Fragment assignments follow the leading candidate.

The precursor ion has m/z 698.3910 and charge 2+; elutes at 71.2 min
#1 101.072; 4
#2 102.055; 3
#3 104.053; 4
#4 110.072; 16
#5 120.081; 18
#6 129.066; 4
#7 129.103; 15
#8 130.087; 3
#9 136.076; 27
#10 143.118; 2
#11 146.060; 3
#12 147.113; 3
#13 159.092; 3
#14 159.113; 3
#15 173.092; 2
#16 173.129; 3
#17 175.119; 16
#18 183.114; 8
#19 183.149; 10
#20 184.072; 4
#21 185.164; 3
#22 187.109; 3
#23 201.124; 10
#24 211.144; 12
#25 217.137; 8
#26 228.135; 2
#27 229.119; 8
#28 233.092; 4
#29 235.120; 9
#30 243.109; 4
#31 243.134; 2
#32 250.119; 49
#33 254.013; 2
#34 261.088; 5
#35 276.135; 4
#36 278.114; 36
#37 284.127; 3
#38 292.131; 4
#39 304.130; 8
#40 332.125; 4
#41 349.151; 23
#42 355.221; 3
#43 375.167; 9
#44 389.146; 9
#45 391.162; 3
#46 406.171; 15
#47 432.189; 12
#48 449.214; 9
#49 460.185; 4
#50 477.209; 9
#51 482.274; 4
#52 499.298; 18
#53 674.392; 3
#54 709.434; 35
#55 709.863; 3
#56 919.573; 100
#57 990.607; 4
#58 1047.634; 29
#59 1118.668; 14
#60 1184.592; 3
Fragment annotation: {"y1+": 175.119, "y4+": 499.298, "y6+": 709.434, "y6++": 355.221, "y8+": 919.573, "y9+": 990.607, "y10+": 1047.634, "y11+": 1118.668, "b2+": 278.114, "b3+": 349.151, "b4+": 406.171, "b5+": 477.209, "y4-NH3+": 482.274, "b2-NH3+": 261.088, "b3-NH3+": 332.125, "b4-NH3+": 389.146, "b5-NH3+": 460.185, "a2+": 250.119, "a5+": 449.214, "internal AG": 129.066, "internal PL-CO": 183.149, "internal PL": 211.144, "internal VQ": 228.135, "internal YAG": 292.131, "Imm-Q": 101.072, "Imm-Y": 136.076}
Sequence: NYAGAPLPLPVQR
Chance of being right: 99%
Other contenders: none
PTMs: none; Calculated mass: 1394.7670 Da; Precursor error: +0.3 ppm; Species: Paracoccus denitrificans; Precursor neutral mass: 1394.767 Da; Residues whose order the peaks leave open: N1-Y2, P6-L7, P8-L9, P10-Q12

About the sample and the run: The sample derives from Paracoccus denitrificans PD1222. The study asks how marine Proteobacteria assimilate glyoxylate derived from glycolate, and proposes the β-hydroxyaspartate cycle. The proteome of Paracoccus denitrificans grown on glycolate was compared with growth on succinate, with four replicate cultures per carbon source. Sample details: strain: PD1222; material: cells; time: mid-exponential phase; extract: SDS lysate, tryptic peptides (SP3). Protein cleavage by trypsin. The peptides were measured on Q Exactive.